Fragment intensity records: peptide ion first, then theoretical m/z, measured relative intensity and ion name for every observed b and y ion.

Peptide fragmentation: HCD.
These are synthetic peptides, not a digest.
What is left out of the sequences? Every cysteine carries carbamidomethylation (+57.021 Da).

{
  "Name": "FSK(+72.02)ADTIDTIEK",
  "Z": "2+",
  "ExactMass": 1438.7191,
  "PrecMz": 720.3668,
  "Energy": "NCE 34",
  "Mz": [1005.510, 934.473, 819.446, 490.287, 605.314, 1205.626, 276.155, 435.224, 147.113, 718.398, 1292.658, 389.239, 418.213, 235.108, 603.317, 506.261, 621.288, 835.420, 722.336, 646.833],
  "rel_int": [999, 694, 264, 249, 241, 219, 190, 179, 168, 158, 123, 112, 100, 85, 66, 50, 26, 13, 13, 12],
  "annotation": ["y9", "y8", "y7", "y4", "y5", "y10", "y2", "b3", "y1", "y6", "y11", "y3", "b7++", "b2", "y10++", "b4", "b5", "b7", "b6", "y11++"]
}

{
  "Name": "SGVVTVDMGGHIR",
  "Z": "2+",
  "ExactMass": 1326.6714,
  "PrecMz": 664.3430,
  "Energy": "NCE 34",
  "Mz": [985.488, 244.129, 785.372, 884.441, 670.345, 175.119, 1084.557, 539.305, 343.198, 288.203, 444.245, 493.248, 145.061],
  "rel_int": [999, 622, 611, 437, 378, 341, 339, 157, 97, 68, 67, 64, 35],
  "annotation": ["y9", "b3", "y7", "y8", "y6", "y1", "y10", "y5", "b4", "y2", "b5", "y9++", "b2"]
}

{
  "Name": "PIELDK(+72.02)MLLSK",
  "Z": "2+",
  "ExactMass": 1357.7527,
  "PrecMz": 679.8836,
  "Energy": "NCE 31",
  "Mz": [1148.623, 211.144, 340.187, 234.145, 1019.581, 906.496, 147.113, 460.313, 347.229, 1261.707, 591.353, 453.271, 899.454, 568.298, 791.470, 384.711, 1012.538, 768.414, 574.815, 450.231, 510.294, 1125.622, 1212.654, 631.357],
  "rel_int": [999, 858, 678, 527, 453, 352, 343, 250, 231, 223, 182, 176, 170, 169, 160, 85, 75, 64, 61, 38, 20, 15, 11, 10],
  "annotation": ["y9", "b2", "b3", "y2", "y8", "y7", "y1", "y4", "y3", "y10", "y5", "b4", "b7", "b5", "y6", "b6++", "b8", "b6", "y9++", "b7++", "y8++", "b9", "b10", "y10++"]
}

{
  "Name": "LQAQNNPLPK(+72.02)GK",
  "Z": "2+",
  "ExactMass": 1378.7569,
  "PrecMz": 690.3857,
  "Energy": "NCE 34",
  "Mz": [501.303, 242.150, 711.440, 1138.621, 939.526, 204.134, 825.483, 1067.584, 313.187, 404.250, 147.113, 441.246, 614.387],
  "rel_int": [999, 367, 343, 195, 131, 124, 105, 92, 84, 58, 48, 32, 30],
  "annotation": ["y4", "b2", "y6", "y10", "y8", "y2", "y7", "y9", "b3", "y3", "y1", "b4", "y5"]
}

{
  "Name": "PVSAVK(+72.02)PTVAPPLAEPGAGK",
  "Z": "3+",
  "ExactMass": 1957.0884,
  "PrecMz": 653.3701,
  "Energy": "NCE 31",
  "Mz": [654.382, 468.761, 936.515, 429.246, 454.266, 355.198, 197.128, 147.113, 1022.588, 327.695, 1007.552, 558.288, 504.280, 426.745, 852.483, 951.551, 629.325, 275.171, 284.160, 332.193, 652.864, 604.338, 560.324, 742.409, 315.166, 204.134],
  "rel_int": [999, 932, 826, 675, 327, 226, 185, 147, 142, 139, 119, 117, 105, 96, 72, 64, 63, 61, 58, 55, 49, 19, 19, 15, 14, 5],
  "annotation": ["b6", "y10++", "y10", "y5", "b5", "b4", "b2", "y1", "b10", "b6++", "y11", "y6", "y11++", "b8++", "b8", "b9", "y7", "y3", "b3", "y4", "y14++", "y13++", "b11++", "y8", "y7++", "y2"]
}

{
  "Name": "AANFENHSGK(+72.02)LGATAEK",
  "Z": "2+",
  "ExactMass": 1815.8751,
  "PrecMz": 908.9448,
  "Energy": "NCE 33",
  "Mz": [576.299, 257.124, 448.240, 1033.552, 347.193, 1128.507, 147.113, 1170.611, 946.520, 276.155, 689.383, 1241.591, 784.337, 1284.654, 871.369, 1369.650, 143.081, 928.391, 404.193, 519.277, 1413.697, 780.886, 873.426, 533.235, 1298.612, 837.908, 889.499, 585.809, 707.352, 649.810, 1670.777, 642.831, 1470.697, 1541.734, 564.757, 685.328, 735.852, 621.299, 647.278],
  "rel_int": [999, 995, 861, 857, 813, 804, 695, 638, 583, 573, 515, 504, 468, 427, 307, 304, 283, 266, 243, 235, 235, 205, 200, 198, 196, 163, 155, 126, 112, 112, 102, 102, 100, 88, 79, 77, 68, 63, 51],
  "annotation": ["y6", "b3", "y4", "y10", "y3", "b10", "y1", "y11", "y9", "y2", "y7", "b11", "b7", "y12", "b8", "b13", "b2", "b9", "b4", "y5", "y13", "y14++", "y16++", "b5", "b12", "y15++", "y8", "y11++", "y13++", "b12++", "b16", "y12++", "b14", "b15", "b10++", "b13++", "b14++", "b11++", "b6"]
}

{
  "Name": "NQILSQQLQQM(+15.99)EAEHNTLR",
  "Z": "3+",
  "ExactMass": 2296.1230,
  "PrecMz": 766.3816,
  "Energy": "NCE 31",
  "Mz": [243.109, 356.193, 971.476, 914.934, 175.119, 640.353, 503.294, 840.432, 1028.018, 969.475, 1244.569, 1372.627, 389.251, 807.389, 743.359, 288.203, 1116.510, 769.395, 686.817, 812.426, 622.788, 469.277, 558.759, 871.418, 320.680, 954.947, 420.720, 1485.711, 385.201, 1328.663, 684.367, 485.241, 1613.770],
  "rel_int": [999, 451, 252, 199, 194, 171, 135, 102, 97, 84, 71, 67, 66, 54, 50, 46, 42, 42, 35, 33, 30, 30, 24, 21, 21, 14, 8, 8, 5, 4, 3, 2, 2],
  "annotation": ["b2", "b3", "y16++", "y15++", "y1", "y5", "y4", "y7", "y17++", "y8", "y10", "y11", "y3", "y13++", "y12++", "y2", "y9", "y6", "y11++", "b7", "y10++", "b4", "y9++", "y14++", "y5++", "b16++", "y7++", "y12", "y6++", "b11", "b6", "y8++", "y13"]
}

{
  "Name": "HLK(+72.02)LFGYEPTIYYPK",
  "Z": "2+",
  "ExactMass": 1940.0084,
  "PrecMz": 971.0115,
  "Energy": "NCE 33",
  "Mz": [244.166, 1060.546, 251.150, 147.113, 881.477, 931.504, 1377.672, 451.266, 570.292, 1010.519, 564.350],
  "rel_int": [999, 869, 776, 494, 272, 252, 212, 203, 195, 195, 177],
  "annotation": ["y2", "b8", "b2", "y1", "y7", "b7", "y11", "b3", "y4", "y8", "b4"]
}

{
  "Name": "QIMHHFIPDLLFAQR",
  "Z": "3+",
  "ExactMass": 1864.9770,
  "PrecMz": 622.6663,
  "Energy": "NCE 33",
  "Mz": [959.531, 521.283, 747.451, 634.367, 862.478, 794.377, 374.215, 647.308, 175.119, 480.269, 397.692, 907.461, 510.249, 1072.615, 303.178, 1219.683, 242.150, 324.158, 454.234],
  "rel_int": [999, 587, 411, 356, 249, 210, 194, 165, 142, 139, 107, 105, 75, 73, 61, 51, 43, 42, 41],
  "annotation": ["y8", "y4", "y6", "y5", "y7", "b6", "y3", "b5", "y1", "y8++", "b6++", "b7", "b4", "y9", "y2", "y10", "b2", "b5++", "b7++"]
}

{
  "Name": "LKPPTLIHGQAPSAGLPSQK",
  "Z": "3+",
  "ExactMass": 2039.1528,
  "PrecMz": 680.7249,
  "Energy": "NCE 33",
  "Mz": [899.994, 459.256, 884.484, 851.468, 442.745, 242.186, 1277.660, 1140.601, 955.521, 787.431, 700.399, 629.362, 147.113, 639.333, 275.171, 362.203, 802.941, 572.340, 478.264, 752.418, 695.875, 1390.744, 339.239],
  "rel_int": [999, 950, 693, 308, 303, 235, 213, 186, 182, 180, 171, 156, 113, 86, 62, 61, 40, 40, 37, 33, 28, 24, 19],
  "annotation": ["y18++", "y4", "y9", "y17++", "y9++", "b2", "y13", "y12", "y10", "y8", "y7", "y6", "y1", "y13++", "y2", "y3", "y16++", "y5", "y10++", "y15++", "y14++", "y14", "b3"]
}

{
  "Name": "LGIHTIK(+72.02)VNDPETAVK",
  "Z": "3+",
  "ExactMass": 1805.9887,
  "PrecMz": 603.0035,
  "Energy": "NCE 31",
  "Mz": [644.361, 418.255, 147.113, 873.431, 759.388, 835.504, 171.113, 322.684, 635.388, 547.309, 522.303, 317.218, 246.181, 934.572, 421.256, 284.197, 972.500, 582.325, 1048.615, 847.460, 380.198, 1163.642, 586.812, 762.407, 1172.616, 524.811],
  "rel_int": [999, 406, 355, 264, 235, 230, 185, 174, 172, 123, 105, 93, 74, 74, 73, 64, 59, 49, 48, 35, 35, 24, 16, 14, 9, 7],
  "annotation": ["y6", "b7++", "y1", "y8", "y7", "b7", "b2", "y6++", "b6", "y5", "b5", "y3", "y2", "b8", "b4", "b3", "y9", "b10++", "b9", "y15++", "y7++", "b10", "y10++", "y13++", "y10", "b9++"]
}

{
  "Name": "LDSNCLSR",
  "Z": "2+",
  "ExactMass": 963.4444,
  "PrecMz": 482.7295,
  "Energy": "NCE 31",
  "Mz": [175.119, 736.341, 851.368, 229.118, 262.151, 535.266, 649.309, 375.235, 316.150, 426.187, 430.193, 368.674],
  "rel_int": [999, 466, 298, 228, 116, 113, 104, 71, 61, 19, 10, 3],
  "annotation": ["y1", "y6", "y7", "b2", "y2", "y4", "y5", "y3", "b3", "y7++", "b4", "y6++"]
}

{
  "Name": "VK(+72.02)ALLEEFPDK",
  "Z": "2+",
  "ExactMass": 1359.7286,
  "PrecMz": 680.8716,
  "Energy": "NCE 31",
  "Mz": [300.192, 147.113, 359.193, 262.140, 1061.551, 506.261, 371.229, 990.514, 1002.551, 877.430, 531.279, 1099.603, 318.155, 631.337, 635.304, 550.305, 1261.667],
  "rel_int": [999, 969, 555, 540, 506, 452, 359, 285, 284, 226, 168, 116, 113, 96, 58, 55, 53],
  "annotation": ["b2", "y1", "y3", "y2", "y9", "y4", "b3", "y8", "b8", "y7", "y9++", "b9", "y5++", "y10++", "y5", "b9++", "y10"]
}

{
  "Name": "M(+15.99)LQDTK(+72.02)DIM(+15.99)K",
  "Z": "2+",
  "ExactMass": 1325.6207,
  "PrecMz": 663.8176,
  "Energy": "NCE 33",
  "Mz": [147.113, 938.450, 261.127, 1066.509, 294.148, 522.259, 389.185, 407.232, 823.423, 722.375, 517.247, 504.212, 1179.593, 605.260],
  "rel_int": [999, 897, 763, 619, 593, 533, 516, 460, 414, 317, 222, 157, 144, 111],
  "annotation": ["y1", "y7", "b2", "y8", "y2", "y4", "b3", "y3", "y6", "y5", "b8++", "b4", "y9", "b5"]
}